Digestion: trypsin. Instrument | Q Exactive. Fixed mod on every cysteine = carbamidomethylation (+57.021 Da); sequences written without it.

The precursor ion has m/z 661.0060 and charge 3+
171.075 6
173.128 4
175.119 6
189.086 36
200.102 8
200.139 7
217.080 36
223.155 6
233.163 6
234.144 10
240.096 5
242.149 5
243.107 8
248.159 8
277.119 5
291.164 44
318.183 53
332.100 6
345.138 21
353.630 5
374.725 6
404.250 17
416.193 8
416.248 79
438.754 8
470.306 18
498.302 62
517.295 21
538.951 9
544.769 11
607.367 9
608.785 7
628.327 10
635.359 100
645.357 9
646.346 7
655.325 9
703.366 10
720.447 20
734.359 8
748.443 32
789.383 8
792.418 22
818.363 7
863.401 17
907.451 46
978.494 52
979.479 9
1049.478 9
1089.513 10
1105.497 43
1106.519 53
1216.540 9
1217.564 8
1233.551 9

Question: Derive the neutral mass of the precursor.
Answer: 1979.996 Da. Working: subtract the proton mass 1.00728 from the m/z, then multiply by 3.

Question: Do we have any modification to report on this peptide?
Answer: No modification to report.

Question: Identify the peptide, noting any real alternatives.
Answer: REIVHIQGGQCGNQIGSK
Reliability: 0.99

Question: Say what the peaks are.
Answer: y2 +SK (234.14) | y3 +G (291.16) | y4 +I (404.25) | y6 +NQ (646.35) | y7 +G (703.37) | y8 +C (863.40) | y11 +GGQ (1105.50) | y12 +Q (1233.55) | b4 (498.30) | b5 +H (635.36) | b5^2 (318.18) | b6 +I (748.44) | b6^2 (374.73) | b7^2 +Q (438.75) | b14^2 (789.38) | y12-NH3 (1216.54) | a4 (470.31) | a5 (607.37) | a6 (720.45) | precursor-NH3^3 (655.33) | int IQ (242.15) | int NQ (243.11) | int CGN (332.10)

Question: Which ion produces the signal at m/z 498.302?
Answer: For m/z 498.302, the assignment is b4: the first 4 residues (REIV), charge 1+.

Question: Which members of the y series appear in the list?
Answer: y2, y3, y4, y6, y7, y8, y11 and y12.

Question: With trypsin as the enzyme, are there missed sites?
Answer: The missed-cleavage count is 1, with no cut after R1.